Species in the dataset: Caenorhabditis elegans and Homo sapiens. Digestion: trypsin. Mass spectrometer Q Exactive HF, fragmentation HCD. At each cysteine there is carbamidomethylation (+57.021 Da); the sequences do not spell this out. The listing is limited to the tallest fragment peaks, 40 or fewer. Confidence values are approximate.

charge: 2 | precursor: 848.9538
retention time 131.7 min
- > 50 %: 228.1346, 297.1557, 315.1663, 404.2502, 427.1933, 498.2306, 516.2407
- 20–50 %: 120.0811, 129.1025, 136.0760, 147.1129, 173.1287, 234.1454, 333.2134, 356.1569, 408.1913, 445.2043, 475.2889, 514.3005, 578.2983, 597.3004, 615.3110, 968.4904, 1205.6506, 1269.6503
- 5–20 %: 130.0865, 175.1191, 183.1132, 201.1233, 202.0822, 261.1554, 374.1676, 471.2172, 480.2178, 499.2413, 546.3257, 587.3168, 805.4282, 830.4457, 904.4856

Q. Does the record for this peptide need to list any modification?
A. Yes; oxidation on M13.

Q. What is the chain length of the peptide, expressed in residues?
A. 15 amino acid residues.

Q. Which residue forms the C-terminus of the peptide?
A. Lysine [K].

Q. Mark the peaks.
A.
m/z 147.1129: y1 +K
m/z 261.1554: y2 +N
m/z 408.1913: y3 +M[Oxidation]
m/z 578.2983: y5 +GL
m/z 805.4282: y7 +NI
m/z 968.4904: y8 +Y
m/z 1269.6503: y11 +STL
m/z 228.1346: b2 +LN
m/z 315.1663: b3 +S
m/z 129.1025: y1-H2O
m/z 130.0865: y1-NH3
m/z 514.3005: y5-CH4SO
m/z 904.4856: y8-CH4SO
m/z 1205.6506: y11-CH4SO
m/z 297.1557: b3-H2O
m/z 136.0760: immonium Y

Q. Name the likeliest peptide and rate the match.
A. LNSISTLYNIGLM[Oxidation]NK, probability 99%

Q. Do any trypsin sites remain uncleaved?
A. Zero missed sites.

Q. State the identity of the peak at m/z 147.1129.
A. The ion at m/z 147.1129 is y1, corresponding to the last residue (K), charge 1+.

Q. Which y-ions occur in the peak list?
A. y1, y2, y3, y5, y7, y8 and y11.

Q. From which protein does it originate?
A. DUF19 domain-containing protein (CELE_F55B11.2, O17891, Caenorhabditis elegans), residues 60 to 74.